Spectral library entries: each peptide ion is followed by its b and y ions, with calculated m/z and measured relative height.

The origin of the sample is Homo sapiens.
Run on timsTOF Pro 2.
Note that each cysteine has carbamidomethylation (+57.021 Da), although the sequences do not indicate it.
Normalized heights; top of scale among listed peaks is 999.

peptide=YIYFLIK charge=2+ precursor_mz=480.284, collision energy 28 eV
373.281(999) = y3
440.218(328) = b3
520.349(884) = y4
683.413(573) = y5
796.497(622) = y6

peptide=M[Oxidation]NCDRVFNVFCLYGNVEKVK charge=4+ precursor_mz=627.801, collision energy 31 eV
387.229(999) = y7^2+
468.761(931) = y8^2+
503.319(168) = y4
527.216(469) = b8^2+
537.143(34) = b4
576.750(599) = b9^2+
602.387(298) = y5
605.318(363) = y10^2+
650.284(352) = b10^2+
678.853(493) = y11^2+
693.244(373) = b5
716.430(280) = y6
730.299(390) = b11^2+
773.452(465) = y7
785.408(387) = y13^2+
786.841(219) = b12^2+
792.313(370) = b6
936.515(701) = y8
939.381(209) = b7
986.527(171) = y16^2+
1049.599(150) = y9
1053.424(209) = b8
1152.492(202) = b9
1209.630(277) = y10
1299.561(192) = b10
1356.698(229) = y11
1459.592(240) = b11

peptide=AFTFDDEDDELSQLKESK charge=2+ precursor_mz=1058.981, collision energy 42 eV
363.187(759) = y3
491.282(999) = y4
819.457(859) = y7
1061.584(420) = y9
1185.422(889) = b10
1420.680(470) = y12

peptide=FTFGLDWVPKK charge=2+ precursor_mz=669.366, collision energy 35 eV
275.208(650) = y2
372.261(322) = y3
453.213(972) = b4
471.329(333) = y4
657.408(459) = y5
681.324(410) = b6
772.435(628) = y6
867.404(262) = b7
885.519(704) = y7
942.541(999) = y8
1089.609(600) = y9
1190.657(300) = y10

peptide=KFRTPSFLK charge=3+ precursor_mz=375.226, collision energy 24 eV
407.265(373) = y3
424.753(999) = y7^2+
432.272(864) = b3
489.282(435) = b8^2+
498.287(621) = y8^2+
533.319(285) = b4
591.350(383) = y5
630.372(388) = b5
692.398(274) = y6
717.404(461) = b6
864.473(373) = b7

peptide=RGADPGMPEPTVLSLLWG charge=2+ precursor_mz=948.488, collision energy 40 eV
262.119(756) = y2
375.203(800) = y3
400.194(512) = b4
488.287(711) = y4
554.268(717) = b6
575.319(333) = y5
685.309(800) = b7
688.403(999) = y6
782.361(199) = b8
787.471(282) = y7
911.404(615) = b9
985.572(250) = y9
1109.504(250) = b11
1208.573(391) = b12
1211.667(192) = y11
1321.657(320) = b13
1408.689(263) = b14
1496.782(288) = y14
1521.773(205) = b15
1634.857(403) = b16

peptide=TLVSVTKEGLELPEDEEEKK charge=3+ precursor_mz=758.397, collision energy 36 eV
215.139(224) = b2
275.208(125) = y2
314.207(237) = b3
401.239(89) = b4
404.250(232) = y3
458.261(54) = b9^2+
500.308(68) = b5
502.233(999) = y8^2+
514.803(20) = b10^2+
533.293(182) = y4
558.775(286) = y9^2+
579.324(363) = b11^2+
601.356(162) = b6
623.296(115) = y10^2+
635.866(331) = b12^2+
662.336(161) = y5
679.838(137) = y11^2+
708.349(171) = y12^2+
729.451(54) = b7
748.914(121) = b14^2+
772.870(147) = y13^2+
777.362(148) = y6
836.917(111) = y14^2+
858.493(166) = b8
887.441(298) = y15^2+
906.405(287) = y7
915.515(94) = b9
936.975(126) = y16^2+
980.492(616) = y17^2+
1003.458(738) = y8
1028.599(88) = b10
1030.026(822) = y18^2+
1086.568(131) = y19^2+
1116.542(110) = y9
1157.641(220) = b11
1245.584(116) = y10
1270.725(135) = b12
1415.690(87) = y12
1544.733(67) = y13
1672.828(92) = y14

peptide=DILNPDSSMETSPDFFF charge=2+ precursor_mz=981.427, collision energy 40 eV
229.118(701) = b2
313.155(427) = y2
342.202(374) = b3
456.245(378) = b4
460.223(240) = y3
668.325(450) = b6
672.303(999) = y5
755.357(526) = b7
759.335(286) = y6
842.389(423) = b8
860.383(393) = y7
973.430(412) = b9
989.425(217) = y8
1102.472(671) = b10
1120.466(145) = y9
1203.520(286) = b11
1207.498(309) = y10
1290.552(210) = b12
1294.530(412) = y11
1409.557(198) = y12
1502.631(168) = b14
1506.609(210) = y13
1649.700(38) = b15

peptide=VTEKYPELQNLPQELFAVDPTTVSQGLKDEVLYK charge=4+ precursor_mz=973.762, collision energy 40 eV
458.261(451) = b4
544.785(666) = b9^2+
601.806(722) = b10^2+
621.324(694) = b5
658.348(632) = b11^2+
706.875(926) = b12^2+
770.904(440) = b13^2+
835.425(564) = b14^2+
839.457(920) = y15^2+
891.967(926) = b15^2+
894.493(519) = y7
896.970(395) = y16^2+
946.504(683) = y17^2+
960.504(446) = b8
965.501(683) = b16^2+
982.023(626) = y18^2+
1001.020(327) = b17^2+
1050.554(999) = b18^2+
1055.557(390) = y19^2+
1088.562(135) = b9
1112.099(830) = y20^2+
1176.620(728) = y21^2+
1202.605(107) = b10
1279.689(282) = y11
1289.176(531) = y23^2+
1315.689(215) = b11

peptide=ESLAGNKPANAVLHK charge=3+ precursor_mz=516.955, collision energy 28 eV
284.172(332) = y2
284.184(198) = y5^2+
330.166(211) = b3
397.256(158) = y3
401.203(325) = b4
434.730(325) = b9^2+
489.298(436) = y9^2+
496.324(218) = y4
567.361(181) = y5
574.830(493) = y11^2+
610.349(999) = y12^2+
666.891(476) = y13^2+
681.404(191) = y6
710.407(352) = y14^2+
752.441(235) = y7
849.494(500) = y8
868.452(322) = b9
982.495(111) = b10

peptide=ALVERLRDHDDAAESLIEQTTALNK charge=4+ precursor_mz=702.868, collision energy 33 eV
261.156(798) = y2
324.190(609) = y6^2+
374.240(620) = y3
445.277(362) = y4
509.282(999) = y9^2+
546.325(482) = y5
603.323(970) = b10^2+
647.372(477) = y6
660.836(109) = b11^2+
731.873(551) = b13^2+
775.431(746) = y7
796.395(758) = b14^2+
802.412(539) = y15^2+
839.911(425) = b15^2+
896.453(551) = b16^2+
904.473(436) = y8
952.995(740) = b17^2+
1017.516(798) = b18^2+
1017.557(264) = y9
1218.112(528) = b22^2+
1320.666(230) = b11